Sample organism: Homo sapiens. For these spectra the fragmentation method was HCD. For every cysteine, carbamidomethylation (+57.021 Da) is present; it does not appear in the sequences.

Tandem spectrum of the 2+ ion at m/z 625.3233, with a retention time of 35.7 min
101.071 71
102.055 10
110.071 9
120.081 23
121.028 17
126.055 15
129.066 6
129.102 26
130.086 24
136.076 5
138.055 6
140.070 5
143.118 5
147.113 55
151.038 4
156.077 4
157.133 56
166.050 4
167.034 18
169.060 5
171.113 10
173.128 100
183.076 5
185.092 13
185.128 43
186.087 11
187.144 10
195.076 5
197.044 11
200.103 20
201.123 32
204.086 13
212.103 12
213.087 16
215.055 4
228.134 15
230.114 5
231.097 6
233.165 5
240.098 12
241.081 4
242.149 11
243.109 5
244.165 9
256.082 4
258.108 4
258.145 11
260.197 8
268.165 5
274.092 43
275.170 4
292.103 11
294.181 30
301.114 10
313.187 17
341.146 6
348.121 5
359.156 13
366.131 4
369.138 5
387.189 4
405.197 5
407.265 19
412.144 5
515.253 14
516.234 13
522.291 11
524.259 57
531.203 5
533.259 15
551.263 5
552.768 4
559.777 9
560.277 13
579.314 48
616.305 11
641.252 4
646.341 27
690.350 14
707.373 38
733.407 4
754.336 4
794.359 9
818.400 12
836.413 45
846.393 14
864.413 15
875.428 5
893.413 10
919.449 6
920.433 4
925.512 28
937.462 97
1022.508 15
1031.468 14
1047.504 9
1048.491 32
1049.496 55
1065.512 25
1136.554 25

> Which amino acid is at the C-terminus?
Lysine, written K.

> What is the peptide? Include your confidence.
LAQTEQGDIFK
Conf.: 0.99

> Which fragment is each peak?
147.113 -> y1+, 294.181 -> y2+, 407.265 -> y3+, 522.291 -> y4+, 579.314 -> y5+, 707.373 -> y6+, 836.413 -> y7+, 937.462 -> y8+, 1065.512 -> y9+, 533.259 -> y9++, 1136.554 -> y10+, 185.128 -> b2+, 313.187 -> b3+, 129.102 -> y1-H2O+, 130.086 -> y1-NH3+, 690.350 -> y6-NH3+, 818.400 -> y7-H2O+, 919.449 -> y8-H2O+, 920.433 -> y8-NH3+, 1047.504 -> y9-H2O+, 1048.491 -> y9-NH3+, 524.259 -> y9-H2O++, 559.777 -> y10-H2O++, 157.133 -> a2+, 186.087 -> internal QG, 200.103 -> internal AQ, 212.103 -> internal QT-H2O, 213.087 -> internal TE-H2O, 230.114 -> internal QT, 231.097 -> internal TE, 240.098 -> internal EQ-H2O, 258.108 -> internal EQ, 301.114 -> internal QGD, 341.146 -> internal QTE-H2O, 359.156 -> internal QTE, 101.071 -> immonium Q, 102.055 -> immonium E, 120.081 -> immonium F, 560.277 -> y10-H2O++ M+1

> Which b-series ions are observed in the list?
b2 and b3.